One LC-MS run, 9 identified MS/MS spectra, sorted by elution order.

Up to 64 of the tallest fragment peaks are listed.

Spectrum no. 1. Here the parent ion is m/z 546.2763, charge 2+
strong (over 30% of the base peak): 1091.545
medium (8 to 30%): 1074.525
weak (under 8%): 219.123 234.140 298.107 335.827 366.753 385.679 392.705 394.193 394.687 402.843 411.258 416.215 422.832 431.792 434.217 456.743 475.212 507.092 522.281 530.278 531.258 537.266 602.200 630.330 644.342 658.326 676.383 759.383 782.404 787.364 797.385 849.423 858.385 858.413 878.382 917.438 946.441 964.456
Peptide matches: {"RSSAGAQEASK": "90%"}
Peaks accounted for: 434.217 -> y4, 530.278 -> b6, 658.326 -> b7, 787.364 -> b8, 394.193 -> b8 2+, 858.413 -> b9, 416.215 -> y4-H2O, 917.438 -> y10-H2O, 385.679 -> b8-NH3 2+, 630.330 -> a7, 537.266 -> precursor-H2O 2+, 1091.545 -> precursor

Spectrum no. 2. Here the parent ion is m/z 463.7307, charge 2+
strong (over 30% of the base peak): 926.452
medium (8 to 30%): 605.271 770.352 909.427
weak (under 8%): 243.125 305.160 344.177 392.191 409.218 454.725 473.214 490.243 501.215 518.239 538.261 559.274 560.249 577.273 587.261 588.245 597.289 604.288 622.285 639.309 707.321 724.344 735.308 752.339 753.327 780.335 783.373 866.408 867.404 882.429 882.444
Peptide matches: {"RMTESFR": "99%"}
Peaks accounted for: 409.218 -> y3, 538.261 -> y4, 639.309 -> y5, 770.352 -> y6, 518.239 -> b4, 605.271 -> b5, 752.339 -> b6, 305.160 -> y2-NH3, 392.191 -> y3-NH3, 622.285 -> y5-NH3, 753.327 -> y6-NH3, 501.215 -> b4-NH3, 587.261 -> b5-H2O, 588.245 -> b5-NH3, 735.308 -> b6-NH3, 490.243 -> a4, 577.273 -> a5, 724.344 -> a6, 454.725 -> precursor-H2O 2+, 926.452 -> precursor

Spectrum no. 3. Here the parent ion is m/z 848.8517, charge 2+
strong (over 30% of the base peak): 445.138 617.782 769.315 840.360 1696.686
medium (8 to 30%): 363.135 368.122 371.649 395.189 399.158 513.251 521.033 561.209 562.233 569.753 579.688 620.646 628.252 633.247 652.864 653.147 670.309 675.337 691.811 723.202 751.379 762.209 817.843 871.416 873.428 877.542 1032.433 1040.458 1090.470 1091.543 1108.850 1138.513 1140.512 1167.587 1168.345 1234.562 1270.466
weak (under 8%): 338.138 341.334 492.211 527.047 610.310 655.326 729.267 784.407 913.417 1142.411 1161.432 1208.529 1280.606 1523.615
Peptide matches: {"EGEM(ox)PPEAAC(cam)AEAYR": "90%"}
Peaks accounted for: 769.315 -> y6, 840.360 -> y7, 1040.458 -> y9, 1234.562 -> y11, 617.782 -> y11 2+, 445.138 -> b4-H2O, 1270.466 -> b12-H2O

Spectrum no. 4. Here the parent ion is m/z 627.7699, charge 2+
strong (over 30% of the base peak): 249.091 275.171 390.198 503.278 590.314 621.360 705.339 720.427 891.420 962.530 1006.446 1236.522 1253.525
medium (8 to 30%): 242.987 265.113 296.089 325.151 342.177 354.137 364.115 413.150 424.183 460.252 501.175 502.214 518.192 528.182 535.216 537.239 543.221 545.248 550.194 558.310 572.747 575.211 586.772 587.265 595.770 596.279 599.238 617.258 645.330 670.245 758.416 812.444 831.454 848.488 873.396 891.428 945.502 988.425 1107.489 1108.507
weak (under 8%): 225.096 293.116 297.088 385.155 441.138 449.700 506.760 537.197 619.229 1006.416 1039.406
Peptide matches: {"M(ox)TDWDSLDAGK": "99%"}
Peaks accounted for: 275.171 -> y3, 390.198 -> y4, 503.278 -> y5, 590.314 -> y6, 705.339 -> y7, 891.420 -> y8, 1006.446 -> y9, 1107.489 -> y10, 249.091 -> b2, 364.115 -> b3, 550.194 -> b4, 873.396 -> y8-H2O, 988.425 -> y9-H2O, 545.248 -> y10-H2O 2+, 595.770 -> precursor-CH4SO 2+
Likely interfering peptide: YENQVYTLPK (2+, m/z 627.82): 535.216 -> b4, 621.360 -> y5, 720.427 -> y6, 848.488 -> y7, 962.530 -> y8

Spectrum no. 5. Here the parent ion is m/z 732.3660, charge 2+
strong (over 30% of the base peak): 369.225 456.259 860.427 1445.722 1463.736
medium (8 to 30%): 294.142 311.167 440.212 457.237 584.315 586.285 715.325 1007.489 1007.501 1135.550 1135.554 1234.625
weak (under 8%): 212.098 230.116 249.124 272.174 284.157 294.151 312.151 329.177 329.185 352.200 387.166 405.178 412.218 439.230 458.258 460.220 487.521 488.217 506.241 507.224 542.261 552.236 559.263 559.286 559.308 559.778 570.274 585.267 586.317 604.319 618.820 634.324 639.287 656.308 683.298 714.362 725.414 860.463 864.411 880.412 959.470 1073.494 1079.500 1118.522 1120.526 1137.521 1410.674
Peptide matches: {"QTVQFEFQSPPR": "99%"}
Peaks accounted for: 272.174 -> y2, 369.225 -> y3, 456.259 -> y4, 584.315 -> y5, 860.427 -> y7, 1007.489 -> y8, 1135.554 -> y9, 1234.625 -> y10, 230.116 -> b2, 329.185 -> b3, 457.237 -> b4, 604.319 -> b5, 880.412 -> b7, 352.200 -> y3-NH3, 714.362 -> y6-NH3, 1118.522 -> y9-NH3, 559.286 -> y9-H2O 2+, 559.778 -> y9-NH3 2+, 311.167 -> b3-H2O, 312.151 -> b3-NH3, 439.230 -> b4-H2O, 440.212 -> b4-NH3, 1463.736 -> precursor, 387.166 -> int QFE-H2O, 405.178 -> int QFE, 460.220 -> int FQSP

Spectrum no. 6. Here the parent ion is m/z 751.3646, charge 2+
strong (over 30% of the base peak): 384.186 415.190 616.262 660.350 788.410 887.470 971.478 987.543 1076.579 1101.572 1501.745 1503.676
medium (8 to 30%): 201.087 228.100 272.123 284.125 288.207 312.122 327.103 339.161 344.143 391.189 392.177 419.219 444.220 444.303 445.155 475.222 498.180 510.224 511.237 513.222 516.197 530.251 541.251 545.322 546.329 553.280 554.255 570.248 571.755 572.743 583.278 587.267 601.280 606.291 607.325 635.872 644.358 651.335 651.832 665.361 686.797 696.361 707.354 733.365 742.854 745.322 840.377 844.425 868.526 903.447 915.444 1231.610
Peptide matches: {"AEAEDVVQDAWLR": "99%"}
Peaks accounted for: 288.207 -> y2, 545.322 -> y4, 660.350 -> y5, 788.410 -> y6, 887.470 -> y7, 1101.572 -> y9, 651.335 -> y11 2+, 201.087 -> b2, 272.123 -> b3, 516.197 -> b5, 498.180 -> b5-H2O, 742.854 -> precursor-NH3 2+, 1501.745 -> precursor, 651.832 -> y11 2+ M+1

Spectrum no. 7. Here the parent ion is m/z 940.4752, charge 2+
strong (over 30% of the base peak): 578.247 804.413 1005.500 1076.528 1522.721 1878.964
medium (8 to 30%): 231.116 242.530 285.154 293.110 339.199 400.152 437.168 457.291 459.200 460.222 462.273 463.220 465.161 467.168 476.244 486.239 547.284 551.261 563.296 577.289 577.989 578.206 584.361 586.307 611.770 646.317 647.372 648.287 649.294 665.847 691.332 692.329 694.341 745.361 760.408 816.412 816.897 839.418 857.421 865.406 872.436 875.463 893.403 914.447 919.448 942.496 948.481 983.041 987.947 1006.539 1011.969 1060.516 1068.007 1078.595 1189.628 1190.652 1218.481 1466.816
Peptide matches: {"IDGEYLIAGPAYEEIAR": "90%"}
Peaks accounted for: 948.481 -> y8, 1005.500 -> y9, 1076.528 -> y10, 1189.628 -> y11, 578.247 -> b5, 691.332 -> b6, 804.413 -> b7, 875.463 -> b8, 586.307 -> y11-H2O 2+, 463.220 -> int GEYL, 465.161 -> int DGEY

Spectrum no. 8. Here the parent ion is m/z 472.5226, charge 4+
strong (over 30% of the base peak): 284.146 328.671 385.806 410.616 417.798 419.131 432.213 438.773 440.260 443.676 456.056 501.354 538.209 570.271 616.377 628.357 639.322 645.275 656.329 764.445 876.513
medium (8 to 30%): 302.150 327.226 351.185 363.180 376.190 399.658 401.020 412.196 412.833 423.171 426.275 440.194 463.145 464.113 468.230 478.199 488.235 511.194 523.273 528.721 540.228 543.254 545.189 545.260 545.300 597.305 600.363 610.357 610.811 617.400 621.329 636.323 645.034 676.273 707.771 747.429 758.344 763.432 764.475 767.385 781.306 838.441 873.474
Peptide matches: {"IGDKQNLLEIFDVVKR": "90%"}
Peaks accounted for: 501.354 -> y4, 616.377 -> y5, 763.432 -> y6, 876.513 -> y7, 438.773 -> y7 2+, 656.329 -> b6, 328.671 -> b6 2+, 639.322 -> b6-NH3

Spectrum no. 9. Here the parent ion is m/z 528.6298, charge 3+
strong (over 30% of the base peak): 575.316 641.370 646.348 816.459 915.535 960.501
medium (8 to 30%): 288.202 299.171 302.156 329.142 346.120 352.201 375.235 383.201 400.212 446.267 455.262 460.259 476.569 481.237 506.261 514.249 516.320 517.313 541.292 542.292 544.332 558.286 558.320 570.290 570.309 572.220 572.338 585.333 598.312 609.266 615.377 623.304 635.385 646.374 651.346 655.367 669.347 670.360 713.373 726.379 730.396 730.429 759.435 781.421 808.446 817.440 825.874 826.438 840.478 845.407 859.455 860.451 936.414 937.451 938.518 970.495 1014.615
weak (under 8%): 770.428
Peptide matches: {"AGIEAQVVGLAEAISR": "99%"}
Peaks accounted for: 375.235 -> y3, 446.267 -> y4, 575.316 -> y5, 646.348 -> y6, 759.435 -> y7, 816.459 -> y8, 915.535 -> y9, 570.290 -> b6, 669.347 -> b7, 938.518 -> b10, 558.286 -> y5-NH3, 400.212 -> y8-NH3 2+, 651.346 -> b7-H2O, 542.292 -> a6, 299.171 -> int AQV, 329.142 -> int EAQ

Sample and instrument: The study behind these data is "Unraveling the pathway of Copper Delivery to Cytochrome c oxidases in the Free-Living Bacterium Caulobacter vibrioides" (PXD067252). Taxon: Caulobacter vibrioides NA1000. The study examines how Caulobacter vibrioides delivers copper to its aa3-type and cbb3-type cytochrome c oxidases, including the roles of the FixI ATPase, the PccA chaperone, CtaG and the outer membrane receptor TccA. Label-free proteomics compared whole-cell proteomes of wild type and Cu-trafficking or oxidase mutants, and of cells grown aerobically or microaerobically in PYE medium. Conditions of this sample: strain: NA1000; material: whole cells. Digested with trypsin. Spectra from timsTOF Pro.